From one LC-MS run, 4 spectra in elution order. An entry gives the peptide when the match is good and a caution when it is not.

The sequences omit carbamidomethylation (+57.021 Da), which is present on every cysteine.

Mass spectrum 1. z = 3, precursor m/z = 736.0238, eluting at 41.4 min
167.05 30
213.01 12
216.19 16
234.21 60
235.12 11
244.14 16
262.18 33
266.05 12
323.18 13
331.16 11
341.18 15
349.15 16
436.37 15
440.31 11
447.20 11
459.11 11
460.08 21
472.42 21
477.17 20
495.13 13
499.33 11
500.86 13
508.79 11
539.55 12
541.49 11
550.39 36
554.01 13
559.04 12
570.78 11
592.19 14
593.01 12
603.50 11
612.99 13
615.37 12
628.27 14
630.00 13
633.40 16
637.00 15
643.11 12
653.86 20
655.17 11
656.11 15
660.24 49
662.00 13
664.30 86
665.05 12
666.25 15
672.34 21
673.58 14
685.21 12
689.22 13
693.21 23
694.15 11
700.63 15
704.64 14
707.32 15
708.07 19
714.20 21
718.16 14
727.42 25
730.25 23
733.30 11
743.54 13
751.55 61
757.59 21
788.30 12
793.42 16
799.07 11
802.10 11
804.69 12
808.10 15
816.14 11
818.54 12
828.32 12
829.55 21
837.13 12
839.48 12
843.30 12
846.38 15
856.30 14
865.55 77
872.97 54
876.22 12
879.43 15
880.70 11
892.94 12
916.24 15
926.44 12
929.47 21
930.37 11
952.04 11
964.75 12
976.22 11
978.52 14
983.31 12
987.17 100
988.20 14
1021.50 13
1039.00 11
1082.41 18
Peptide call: IDGTERRDGVLDSVTDQDSK (99%)
Molecular formula: C88H148N28O38
Calculated mass: 2205.0509 Da
Residues whose order the peaks leave open: I1-D2, G3-R6, D8-G9, L11-D12, S19-K20
Identified fragments:
y2: 234.21
y3: 349.15
b8^2 or b13^3: 472.42
y4: 477.17
b9^2: 500.86
b10^2: 550.39
y5: 592.19
y18^3: 660.24
b12^2: 664.30
b6: 672.34
y6: 693.21
y6 13C: 694.15
b13^2: 708.07
p-18^3: 730.25
b14^2: 757.59
b15^2: 808.10
b7: 828.32
b16^2: 865.55
y8: 879.43
b17^2: 929.47
b18^2: 987.17

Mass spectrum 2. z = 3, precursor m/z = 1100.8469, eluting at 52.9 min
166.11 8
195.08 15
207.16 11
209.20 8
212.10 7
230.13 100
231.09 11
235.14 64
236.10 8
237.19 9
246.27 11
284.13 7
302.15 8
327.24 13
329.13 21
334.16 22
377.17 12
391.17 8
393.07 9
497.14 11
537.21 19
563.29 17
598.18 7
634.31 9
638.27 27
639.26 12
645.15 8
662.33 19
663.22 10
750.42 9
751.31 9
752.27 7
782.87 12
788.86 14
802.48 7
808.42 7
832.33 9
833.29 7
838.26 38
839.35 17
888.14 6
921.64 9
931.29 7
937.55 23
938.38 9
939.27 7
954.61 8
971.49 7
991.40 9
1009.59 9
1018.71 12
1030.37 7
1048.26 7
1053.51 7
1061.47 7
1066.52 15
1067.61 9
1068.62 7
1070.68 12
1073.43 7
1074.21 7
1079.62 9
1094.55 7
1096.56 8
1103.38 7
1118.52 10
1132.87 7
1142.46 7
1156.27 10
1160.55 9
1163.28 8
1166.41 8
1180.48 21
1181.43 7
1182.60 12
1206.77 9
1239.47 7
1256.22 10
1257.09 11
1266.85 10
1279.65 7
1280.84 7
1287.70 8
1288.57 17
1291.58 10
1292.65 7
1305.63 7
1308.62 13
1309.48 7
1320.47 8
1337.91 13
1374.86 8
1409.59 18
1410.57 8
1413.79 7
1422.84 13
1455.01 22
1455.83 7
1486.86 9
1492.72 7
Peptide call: TQVPHVYTM[Oxidation]SPTKEEM[Oxidation]TQNEVSITCMVK (98%)
Molecular formula: C138H226N36O49S4
Calculated mass: 3299.5182 Da
Residues whose order the peaks leave open: T1-Q2, P4-H5, Y7-M9, P11-M16, V27-K28
Identified fragments:
b2-18: 212.10
b2: 230.13
y2: 246.27
b3: 329.13
y3: 377.17
y4: 537.21
b5: 563.29
a6: 634.31
y5: 638.27
y5 13C: 639.26
b6: 662.33
b6 13C: 663.22
y6: 751.31
y7: 838.26
y7 13C: 839.35
y8 or b16-18^2: 937.55
y9: 1066.52
y9 13C: 1067.61
b9: 1073.43
b10-18: 1142.46
b10: 1160.55
y10: 1180.48
y10 13C: 1181.43
b20^2: 1182.60
b11-18: 1239.47
y11-17: 1291.58
y11-17 13C: 1292.65
y11: 1308.62
y11 13C: 1309.48
y12: 1409.59
y12 13C: 1410.57
y25^2: 1486.86

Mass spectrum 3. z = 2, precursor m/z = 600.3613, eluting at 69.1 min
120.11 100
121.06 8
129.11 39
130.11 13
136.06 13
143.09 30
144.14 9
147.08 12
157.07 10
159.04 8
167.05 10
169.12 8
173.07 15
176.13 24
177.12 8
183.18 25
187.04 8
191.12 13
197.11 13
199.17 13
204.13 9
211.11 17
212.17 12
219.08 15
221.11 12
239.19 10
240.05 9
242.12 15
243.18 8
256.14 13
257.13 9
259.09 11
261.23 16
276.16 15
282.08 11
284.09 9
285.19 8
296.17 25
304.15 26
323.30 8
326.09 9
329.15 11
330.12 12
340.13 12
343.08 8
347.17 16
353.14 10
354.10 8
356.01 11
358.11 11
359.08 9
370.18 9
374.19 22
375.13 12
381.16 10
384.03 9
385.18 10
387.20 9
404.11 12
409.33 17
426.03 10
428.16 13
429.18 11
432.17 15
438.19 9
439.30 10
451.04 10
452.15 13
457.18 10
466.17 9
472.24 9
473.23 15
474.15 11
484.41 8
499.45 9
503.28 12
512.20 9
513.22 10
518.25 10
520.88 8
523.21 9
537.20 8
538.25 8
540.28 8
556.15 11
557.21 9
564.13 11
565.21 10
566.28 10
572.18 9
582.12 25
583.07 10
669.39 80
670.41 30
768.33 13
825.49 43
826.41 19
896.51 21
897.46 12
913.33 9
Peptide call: GVFAGVPVVIGGK (99%)
Molecular formula: C57H94N14O14
Calculated mass: 1198.7074 Da
Organism: Plasmodium berghei
Residues whose order the peaks leave open: G1-V2, P7-V8
Identified fragments:
immonium F: 120.11
a2: 129.11
y1: 147.08
b2: 157.07
y2-17: 187.04
y2: 204.13
y3: 261.23
a3: 276.16
b3: 304.15
a4: 347.17
y4: 374.19
b4: 375.13
b5: 432.17
y5: 473.23
b6-18: 513.22
y7: 669.39
y7 13C: 670.41
y9: 825.49
y10: 896.51
y10 13C: 897.46

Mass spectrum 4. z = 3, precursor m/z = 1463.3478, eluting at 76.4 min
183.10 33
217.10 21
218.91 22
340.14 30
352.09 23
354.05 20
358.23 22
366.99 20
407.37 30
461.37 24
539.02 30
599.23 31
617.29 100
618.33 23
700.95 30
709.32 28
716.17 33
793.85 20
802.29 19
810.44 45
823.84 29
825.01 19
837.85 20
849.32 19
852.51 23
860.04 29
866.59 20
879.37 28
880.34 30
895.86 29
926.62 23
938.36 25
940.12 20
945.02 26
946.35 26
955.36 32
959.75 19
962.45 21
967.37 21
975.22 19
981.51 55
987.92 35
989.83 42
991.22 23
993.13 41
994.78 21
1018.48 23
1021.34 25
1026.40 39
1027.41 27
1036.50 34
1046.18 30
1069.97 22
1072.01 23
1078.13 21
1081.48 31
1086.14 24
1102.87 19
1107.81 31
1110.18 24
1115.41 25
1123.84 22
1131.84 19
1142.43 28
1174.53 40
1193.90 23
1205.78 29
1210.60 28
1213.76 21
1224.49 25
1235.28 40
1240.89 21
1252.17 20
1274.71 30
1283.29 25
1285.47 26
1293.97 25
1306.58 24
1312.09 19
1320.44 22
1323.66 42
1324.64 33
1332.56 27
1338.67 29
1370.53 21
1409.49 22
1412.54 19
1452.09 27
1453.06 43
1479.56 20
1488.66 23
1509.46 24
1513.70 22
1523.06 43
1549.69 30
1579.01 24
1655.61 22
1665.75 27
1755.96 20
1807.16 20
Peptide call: unidentified

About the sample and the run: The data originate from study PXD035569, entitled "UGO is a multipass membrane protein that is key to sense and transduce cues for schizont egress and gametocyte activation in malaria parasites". organism=Plasmodium berghei ANKA. Recorded for this sample: strain: ANKA; material: purified gametocytes; extract: co-immunoprecipitation, on-bead trypsin digest. The proteins were cleaved with trypsin. Acquisition was done on Orbitrap Fusion Lumos. Fragment tolerance: 0.5 m/z.